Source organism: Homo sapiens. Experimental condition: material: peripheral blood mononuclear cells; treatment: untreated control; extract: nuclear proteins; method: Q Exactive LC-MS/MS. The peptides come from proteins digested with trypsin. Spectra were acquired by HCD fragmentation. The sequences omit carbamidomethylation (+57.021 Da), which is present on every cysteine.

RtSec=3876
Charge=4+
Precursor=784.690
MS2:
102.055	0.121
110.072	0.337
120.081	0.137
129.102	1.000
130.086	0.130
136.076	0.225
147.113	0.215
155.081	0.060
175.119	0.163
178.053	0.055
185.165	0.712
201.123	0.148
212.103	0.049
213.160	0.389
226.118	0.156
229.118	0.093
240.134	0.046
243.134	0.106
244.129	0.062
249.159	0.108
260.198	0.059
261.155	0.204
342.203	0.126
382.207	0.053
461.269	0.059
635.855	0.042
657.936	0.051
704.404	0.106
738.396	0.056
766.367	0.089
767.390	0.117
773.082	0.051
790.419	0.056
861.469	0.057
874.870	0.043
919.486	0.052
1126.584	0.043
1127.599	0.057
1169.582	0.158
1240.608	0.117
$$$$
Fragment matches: 147.113 [y1 +K]; 261.155 [y2 +N]; 461.269 [y4 +TV]; 861.469 [y8]; 1126.584 [y10 +HQ]; 213.160 [b2 +VI]; 342.203 [b3 +E]; 129.102 [y1-H2O]; 130.086 [y1-NH3]; 244.129 [y2-NH3]; 185.165 [a2]; 201.123 [int TV]; 229.118 [int EV]; 243.134 [int IE]; 102.055 [imm. E]; 110.072 [imm. H]
Potential peptides:
- VIEVELAKHHVLKNDVLAHQATVETVNK at M+1, probability 0.90
Formula: C139H232N40O42 | Calculated monoisotopic mass: 3133.7248 Da | Intensity explained: 64% | Backbone bonds with an ion: 7 of 27 | Source protein: Microtubule-actin cross-linking factor 1, isoforms 6/7 (MACF1, O94854) | Location: 2385-2412 | Species: Homo sapiens | Observed mass: 3134.731 Da (M+1 peak) | Order not shown by the fragments: V1-I2, V4-A18, H19-Q20, A21-E24, T25-V26